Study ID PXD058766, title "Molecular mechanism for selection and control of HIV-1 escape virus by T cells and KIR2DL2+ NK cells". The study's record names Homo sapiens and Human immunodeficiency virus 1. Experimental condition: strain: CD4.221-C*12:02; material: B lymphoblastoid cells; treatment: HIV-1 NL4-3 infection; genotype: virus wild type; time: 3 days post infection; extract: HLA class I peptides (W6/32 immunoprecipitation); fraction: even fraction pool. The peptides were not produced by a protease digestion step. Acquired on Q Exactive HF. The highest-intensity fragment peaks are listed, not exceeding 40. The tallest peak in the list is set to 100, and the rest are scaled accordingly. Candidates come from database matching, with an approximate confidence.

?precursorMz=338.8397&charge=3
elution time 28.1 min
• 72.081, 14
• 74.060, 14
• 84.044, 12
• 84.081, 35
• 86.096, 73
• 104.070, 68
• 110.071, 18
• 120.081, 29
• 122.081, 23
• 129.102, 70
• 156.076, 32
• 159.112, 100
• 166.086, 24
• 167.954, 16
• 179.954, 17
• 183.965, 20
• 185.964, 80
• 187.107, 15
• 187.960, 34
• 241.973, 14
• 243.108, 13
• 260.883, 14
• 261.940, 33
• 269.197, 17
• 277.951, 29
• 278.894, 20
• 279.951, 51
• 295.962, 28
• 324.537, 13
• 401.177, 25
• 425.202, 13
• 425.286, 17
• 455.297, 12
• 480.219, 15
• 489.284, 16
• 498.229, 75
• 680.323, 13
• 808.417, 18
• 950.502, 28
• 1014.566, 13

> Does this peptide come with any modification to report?
Yes, the peptide carries oxidation on M1.

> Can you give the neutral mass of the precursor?
It comes to 1013.497 Da, via (m/z − 1.00728) × 3.

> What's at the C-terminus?
H, that is, histidine.

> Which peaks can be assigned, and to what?
Imm-T 74.060 | Imm-Q-NH3 84.044 | Imm-K-NH3 84.081 | Imm-L/I 86.096 | Imm-H 110.071 | y1 156.076 | y2 243.108 | y4 401.177 | y5-H2O 480.219 | y5 498.229

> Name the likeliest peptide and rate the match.
M[+15.9949]QKLPGTSH [very high]

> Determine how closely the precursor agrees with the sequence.
Calculation gives m/z 338.8394, hence an error of +0.8 ppm.

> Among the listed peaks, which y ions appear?
y1, y2, y4 and y5.